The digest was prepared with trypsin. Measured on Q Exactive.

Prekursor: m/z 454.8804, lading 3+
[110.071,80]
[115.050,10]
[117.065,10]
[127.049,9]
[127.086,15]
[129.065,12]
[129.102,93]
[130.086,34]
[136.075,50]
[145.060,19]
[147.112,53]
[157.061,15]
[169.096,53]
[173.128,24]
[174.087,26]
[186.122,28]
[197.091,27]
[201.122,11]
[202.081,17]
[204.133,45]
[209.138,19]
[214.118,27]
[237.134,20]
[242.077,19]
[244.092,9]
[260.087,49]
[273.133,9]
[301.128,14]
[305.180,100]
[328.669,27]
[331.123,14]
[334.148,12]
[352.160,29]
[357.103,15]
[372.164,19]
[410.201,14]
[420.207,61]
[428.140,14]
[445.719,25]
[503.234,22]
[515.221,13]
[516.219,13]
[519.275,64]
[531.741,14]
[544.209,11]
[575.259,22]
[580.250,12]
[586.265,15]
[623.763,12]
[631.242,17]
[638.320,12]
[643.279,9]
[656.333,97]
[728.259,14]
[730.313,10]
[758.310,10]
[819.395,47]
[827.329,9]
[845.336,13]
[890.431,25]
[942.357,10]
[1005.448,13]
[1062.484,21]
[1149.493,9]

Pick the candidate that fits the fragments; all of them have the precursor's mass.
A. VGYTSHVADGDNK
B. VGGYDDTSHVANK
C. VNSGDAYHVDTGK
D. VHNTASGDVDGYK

Candidate C. The b and y ions that match come to 1 for A, 4 for B, 17 for C and 2 for D.

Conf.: 0.99
Fragment annotation: 147.112 [y1] | 204.133 [y2] | 305.180 [y3] | 420.207 [y4] | 519.275 [y5] | 656.333 [y6] | 328.669 [y6++] | 819.395 [y7] | 410.201 [y7++] | 890.431 [y8] | 445.719 [y8++] | 503.234 [y9++] | 1062.484 [y10] | 531.741 [y10++] | 575.259 [y11++] | 214.118 [b2] | 580.250 [b11++] | 129.102 [y1-H2O] | 130.086 [y1-NH3] | 638.320 [y6-H2O] | 623.763 [y12-NH3++] | 197.091 [b2-NH3] | 827.329 [b8-NH3] | 186.122 [a2] | 117.065 [int(SG-CO)] | 127.049 [int(SG-H2O)] | 145.060 [int(SG)] | 174.087 [int(NS-CO)] | 202.081 [int(NS)] | 209.138 [int(HV-CO)] | 237.134 [int(HV)] | 242.077 [int(SGD-H2O)] | 244.092 [int(GDA)] | 260.087 [int(SGD)] | 273.133 [int(YH-CO)] | 301.128 [int(YH)] | 331.123 [int(SGDA)] | 352.160 [int(HVD)] | 372.164 [int(AYH)] | 515.221 [int(YHVD)] | 110.071 [imm(H)] | 136.075 [imm(Y)]